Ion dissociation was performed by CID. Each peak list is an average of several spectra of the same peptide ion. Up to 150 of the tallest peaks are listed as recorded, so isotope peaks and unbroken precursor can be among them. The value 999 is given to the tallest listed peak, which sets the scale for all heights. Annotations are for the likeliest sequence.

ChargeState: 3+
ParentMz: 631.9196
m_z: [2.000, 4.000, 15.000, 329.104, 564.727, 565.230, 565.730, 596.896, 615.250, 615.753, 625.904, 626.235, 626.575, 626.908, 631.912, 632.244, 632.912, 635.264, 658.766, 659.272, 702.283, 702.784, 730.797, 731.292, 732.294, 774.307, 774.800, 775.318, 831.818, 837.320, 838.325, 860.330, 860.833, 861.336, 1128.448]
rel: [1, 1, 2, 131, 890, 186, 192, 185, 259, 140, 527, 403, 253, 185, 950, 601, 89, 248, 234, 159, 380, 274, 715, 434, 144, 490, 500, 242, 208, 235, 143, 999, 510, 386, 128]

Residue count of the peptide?
Number of residues: 20.

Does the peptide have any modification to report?
Nope.

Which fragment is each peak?
635.264	y6
837.320	y8
1128.448	y11
564.727	y11++
615.250	y12++
702.283	y14++
730.797	y15++
774.307	y16++
831.818	y17++
329.104	b4-H2O
625.904	p-H2O+++
631.912	p+++
565.230	y11++ iso1
565.730	y11++ iso2
615.753	y12++ iso1
626.235	p-H2O+++ iso1
626.575	p-H2O+++ iso2
626.908	p-H2O+++ iso3
632.244	p+++ iso1
702.784	y14++ iso1
731.292	y15++ iso1
774.800	y16++ iso1
838.325	y8 iso1

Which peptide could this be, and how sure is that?
SSGDSGSSTPGHSDGDSSNR (confidence 99%)

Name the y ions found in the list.
y6, y8, y11, y12, y14, y15, y16 and y17.

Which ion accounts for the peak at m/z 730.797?
Peak m/z 730.797 -> y15++: the last 15 residues (GSSTPGHSDGDSSNR), charge 2+.